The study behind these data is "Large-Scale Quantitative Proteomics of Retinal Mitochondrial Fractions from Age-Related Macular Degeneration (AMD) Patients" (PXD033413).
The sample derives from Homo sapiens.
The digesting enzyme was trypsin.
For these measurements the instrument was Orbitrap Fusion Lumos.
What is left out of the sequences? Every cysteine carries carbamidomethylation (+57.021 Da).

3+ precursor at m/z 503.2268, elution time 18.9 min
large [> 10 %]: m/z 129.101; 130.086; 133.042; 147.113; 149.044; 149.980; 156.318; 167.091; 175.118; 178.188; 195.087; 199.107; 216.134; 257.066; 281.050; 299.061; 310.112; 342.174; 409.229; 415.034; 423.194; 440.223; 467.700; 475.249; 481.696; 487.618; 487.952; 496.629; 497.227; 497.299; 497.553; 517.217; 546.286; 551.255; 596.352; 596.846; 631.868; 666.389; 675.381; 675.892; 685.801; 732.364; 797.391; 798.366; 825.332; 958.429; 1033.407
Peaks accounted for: 147.113 [y1] | 475.249 [y5] | 546.286 [y6] | 342.174 [y7(2+)] | 797.391 [y9] | 685.801 [y14(2+)] | 195.087 [b2] | 310.112 [b3] | 423.194 [b4] | 551.255 [b5] | 825.332 [b8] | 481.696 [b9(2+)] | 1033.407 [b10] | 517.217 [b10(2+)] | 129.101 [y1-H2O] | 130.086 [y1-NH3] | 216.134 [y2-H2O] | 167.091 [a2] | 497.227 [precursor-H2O(3+)] | 497.553 [precursor-NH3(3+)] | 133.042 [imm. C(cam)]
Peptide matches:
- HGDIQCGGHAPGSSK	firm
Monoisotopic mass: 1506.6634 Da
Explained intensity: 51%
Backbone bonds with an ion: 10 of 14
Source protein: Plexin-B2 (PLXNB2, O15031)
Species: Homo sapiens
Neutral mass: 1506.659 Da
Termini: one end was not made by the enzyme
Order not fixed by the main ion series: P11-S14